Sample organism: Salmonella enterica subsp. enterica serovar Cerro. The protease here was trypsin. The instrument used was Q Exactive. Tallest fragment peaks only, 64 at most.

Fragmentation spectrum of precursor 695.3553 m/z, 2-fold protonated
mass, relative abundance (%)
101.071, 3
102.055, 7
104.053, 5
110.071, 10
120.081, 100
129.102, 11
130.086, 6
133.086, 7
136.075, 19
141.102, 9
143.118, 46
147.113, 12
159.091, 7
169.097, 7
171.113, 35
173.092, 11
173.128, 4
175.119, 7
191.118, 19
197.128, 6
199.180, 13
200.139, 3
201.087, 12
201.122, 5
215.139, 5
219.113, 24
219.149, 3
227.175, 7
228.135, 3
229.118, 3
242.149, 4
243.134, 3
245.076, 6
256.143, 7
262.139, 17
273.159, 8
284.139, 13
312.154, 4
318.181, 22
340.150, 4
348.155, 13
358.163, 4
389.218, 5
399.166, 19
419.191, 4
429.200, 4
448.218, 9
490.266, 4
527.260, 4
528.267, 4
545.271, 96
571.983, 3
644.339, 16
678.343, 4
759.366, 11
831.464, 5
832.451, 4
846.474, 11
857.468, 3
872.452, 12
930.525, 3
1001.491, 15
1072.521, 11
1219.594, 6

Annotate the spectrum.
y1 +K = 147.113; y2 +D = 262.139; y3 +W = 448.218; y4 +P = 545.271; y5 +V = 644.339; y6 +D = 759.366; y7 +L = 872.452; y8 +E = 1001.491; y9 +A = 1072.521; y10 +F = 1219.594; b2 +AV = 171.113; b3 +F = 318.181; b4 +A = 389.218; y1-H2O = 129.102; y1-NH3 = 130.086; y4-H2O = 527.260; a2 = 143.118; internal-AE-CO = 173.092; internal-FA-CO = 191.118; internal-VP = 197.128; internal-AE = 201.087; internal-LD-CO = 201.122; internal-EL-CO = 215.139; internal-FA = 219.113; internal-LD = 229.118; internal-EL = 243.134; internal-PW-CO = 256.143; internal-PW = 284.139; internal-DVP = 312.154; internal-ELD-H2O = 340.150; internal-FAE = 348.155; internal-ELD = 358.163; internal-PWD = 399.166; internal-AELD = 429.200; immonium E = 102.055; immonium F = 120.081; immonium W = 159.091

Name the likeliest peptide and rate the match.
AVFAELDVPWDK
Match confidence: 0.99